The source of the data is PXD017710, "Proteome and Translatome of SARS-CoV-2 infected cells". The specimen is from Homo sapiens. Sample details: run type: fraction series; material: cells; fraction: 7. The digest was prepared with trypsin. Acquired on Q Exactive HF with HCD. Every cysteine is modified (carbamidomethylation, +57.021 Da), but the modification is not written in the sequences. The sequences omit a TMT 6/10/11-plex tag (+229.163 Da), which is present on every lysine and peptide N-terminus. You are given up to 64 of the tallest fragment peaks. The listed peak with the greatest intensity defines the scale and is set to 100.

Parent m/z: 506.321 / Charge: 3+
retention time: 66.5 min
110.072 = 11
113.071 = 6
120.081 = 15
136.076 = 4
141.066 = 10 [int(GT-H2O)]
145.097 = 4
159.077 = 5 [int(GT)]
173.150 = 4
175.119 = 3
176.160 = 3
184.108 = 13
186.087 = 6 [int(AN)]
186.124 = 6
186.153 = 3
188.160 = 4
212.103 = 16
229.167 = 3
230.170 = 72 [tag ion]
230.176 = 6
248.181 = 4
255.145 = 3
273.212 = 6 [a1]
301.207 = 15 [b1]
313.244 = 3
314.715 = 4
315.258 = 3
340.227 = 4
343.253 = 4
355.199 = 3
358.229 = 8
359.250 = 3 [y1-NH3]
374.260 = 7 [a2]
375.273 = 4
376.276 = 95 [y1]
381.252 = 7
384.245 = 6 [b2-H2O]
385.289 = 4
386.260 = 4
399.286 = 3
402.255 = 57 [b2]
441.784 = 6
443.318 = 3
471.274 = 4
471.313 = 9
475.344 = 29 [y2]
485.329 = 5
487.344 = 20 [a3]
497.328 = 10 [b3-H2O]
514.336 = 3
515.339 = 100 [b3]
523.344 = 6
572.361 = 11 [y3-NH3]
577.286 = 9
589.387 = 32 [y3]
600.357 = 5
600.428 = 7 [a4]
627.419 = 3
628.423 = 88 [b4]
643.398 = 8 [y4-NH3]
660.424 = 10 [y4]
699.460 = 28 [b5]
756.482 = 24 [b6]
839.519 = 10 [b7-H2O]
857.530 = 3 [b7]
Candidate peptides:
#1 ATILAGTANVK 0.99
Elemental formula: C62[13C]8H123N15[15N]2O19
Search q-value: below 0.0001
Protein match: Golgin subfamily A member 5 (GOLGA5, Q8TBA6)
Protein positions: 75-85
Measured neutral mass: 1515.941 Da
Stretches of unproven order: none